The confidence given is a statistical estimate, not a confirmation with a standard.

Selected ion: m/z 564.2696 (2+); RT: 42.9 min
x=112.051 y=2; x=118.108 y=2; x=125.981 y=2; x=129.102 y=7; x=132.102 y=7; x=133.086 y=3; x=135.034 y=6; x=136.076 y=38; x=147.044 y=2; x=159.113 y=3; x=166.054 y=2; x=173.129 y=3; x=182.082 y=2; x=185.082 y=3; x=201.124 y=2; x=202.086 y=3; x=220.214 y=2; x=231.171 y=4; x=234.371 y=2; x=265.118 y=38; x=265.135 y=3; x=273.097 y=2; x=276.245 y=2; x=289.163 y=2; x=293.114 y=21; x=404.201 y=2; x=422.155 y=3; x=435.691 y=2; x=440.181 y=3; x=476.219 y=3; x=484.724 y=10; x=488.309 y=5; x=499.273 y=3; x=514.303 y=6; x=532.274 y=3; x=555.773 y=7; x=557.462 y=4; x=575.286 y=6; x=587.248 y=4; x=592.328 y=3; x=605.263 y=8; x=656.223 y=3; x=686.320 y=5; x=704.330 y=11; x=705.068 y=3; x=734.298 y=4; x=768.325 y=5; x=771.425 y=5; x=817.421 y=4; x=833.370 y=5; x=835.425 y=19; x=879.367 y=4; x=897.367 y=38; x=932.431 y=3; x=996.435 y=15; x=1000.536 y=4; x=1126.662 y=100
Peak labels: 132.10 = y1, 231.17 = y2, 488.31 = y4, 835.43 = y7, 293.11 = b2, 422.16 = b3, 768.33 = b6, 897.37 = b7, 996.44 = b8, 771.43 = y7-64, 817.42 = y7-18, 704.33 = b6-64, 833.37 = b7-64, 440.18 = b7-18(2+), 932.43 = b8-64, 265.12 = a2, 476.22 = int. EAM[Oxidation]K, 136.08 = imm. Y
Best hit: YEEAM[Oxidation]KEVL - 0.99
Molecular formula: C49H78N10O18S
Precursor error: +2.7 ppm
Backbone bonds with an ion: 6 of 8
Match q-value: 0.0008
Species: Homo sapiens
Neutral mass: 1126.525 Da
Stretches of unproven order: Y1-E2, A4-M5

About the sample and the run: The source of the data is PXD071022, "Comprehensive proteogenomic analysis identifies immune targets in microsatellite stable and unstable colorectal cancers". Sample origin: Homo sapiens. Experimental condition: material: primary tumor tissue (colon); clinical group: colorectal adenocarcinoma; extract: HLA class I peptides (W6/32 immunoprecipitation). Prep note: protease digestion skipped. Mass spectrometer: Orbitrap Ascend.